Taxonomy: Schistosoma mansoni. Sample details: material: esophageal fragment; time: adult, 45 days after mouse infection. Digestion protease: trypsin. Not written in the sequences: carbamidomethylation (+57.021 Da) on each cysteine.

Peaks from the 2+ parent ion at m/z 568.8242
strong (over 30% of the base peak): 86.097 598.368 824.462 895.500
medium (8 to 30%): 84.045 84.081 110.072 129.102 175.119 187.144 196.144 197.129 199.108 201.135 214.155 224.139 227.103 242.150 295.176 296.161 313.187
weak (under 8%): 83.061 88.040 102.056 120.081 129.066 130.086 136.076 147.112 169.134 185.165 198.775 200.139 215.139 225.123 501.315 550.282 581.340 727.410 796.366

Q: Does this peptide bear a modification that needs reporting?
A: The answer is no.

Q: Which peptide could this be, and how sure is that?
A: QLAPEPGGVLR, 99%

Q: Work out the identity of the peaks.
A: 84.045 -> immonium E-H2O; 86.097 -> immonium L/I; 102.056 -> immonium E; 175.119 -> y1; 199.108 -> int PE-CO; 214.155 -> a2; 224.139 -> b2-H2O; 225.123 -> b2-NH3; 227.103 -> int PE; 242.150 -> b2; 295.176 -> b3-H2O; 296.161 -> b3-NH3; 313.187 -> b3; 501.315 -> y5; 581.340 -> y6-NH3; 598.368 -> y6; 727.410 -> y7; 824.462 -> y8; 895.500 -> y9

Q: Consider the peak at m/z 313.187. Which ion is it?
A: The ion b3 accounts for m/z 313.187: the first 3 residues (QLA), charge 1+.

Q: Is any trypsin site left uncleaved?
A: No missed cleavages.

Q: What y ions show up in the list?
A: y1, y5, y6, y7, y8 and y9.